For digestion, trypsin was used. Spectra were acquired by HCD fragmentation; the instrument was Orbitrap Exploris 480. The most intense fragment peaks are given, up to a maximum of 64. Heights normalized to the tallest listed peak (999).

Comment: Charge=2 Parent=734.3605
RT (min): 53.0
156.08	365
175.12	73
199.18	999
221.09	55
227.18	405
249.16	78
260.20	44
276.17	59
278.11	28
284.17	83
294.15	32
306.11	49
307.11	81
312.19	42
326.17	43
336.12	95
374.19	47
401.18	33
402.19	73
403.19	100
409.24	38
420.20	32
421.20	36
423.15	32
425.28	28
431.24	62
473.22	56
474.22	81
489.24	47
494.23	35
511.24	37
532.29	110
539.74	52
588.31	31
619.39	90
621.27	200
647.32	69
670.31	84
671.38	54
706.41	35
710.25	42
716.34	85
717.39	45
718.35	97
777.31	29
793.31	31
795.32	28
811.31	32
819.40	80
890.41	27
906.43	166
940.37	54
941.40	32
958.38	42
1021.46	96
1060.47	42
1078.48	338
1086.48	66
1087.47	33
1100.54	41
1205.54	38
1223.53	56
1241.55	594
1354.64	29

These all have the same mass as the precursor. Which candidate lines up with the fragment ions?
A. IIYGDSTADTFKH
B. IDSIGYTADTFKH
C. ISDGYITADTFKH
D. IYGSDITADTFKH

(A)
How many b and y ions match? 16 for A, 8 for B, 8 for C and 8 for D.

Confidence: 99%
Ion assignments: y1 (156.08), a2 (199.18), int(YG) (221.09), b2 (227.18), int(FK) (276.17), y2 (284.17), int(YGD) (336.12), int(YGDS) (423.15), y3 (431.24), y9^2 (511.24), y4 (532.29), y10^2 (539.74), y11^2 (621.27), y5 (647.32), y6 (718.35), y7 (819.40), y8 (906.43), y9 (1021.46), y10-18 (1060.47), y10 (1078.48), y11-18 (1223.53), y11 (1241.55), y12 (1354.64)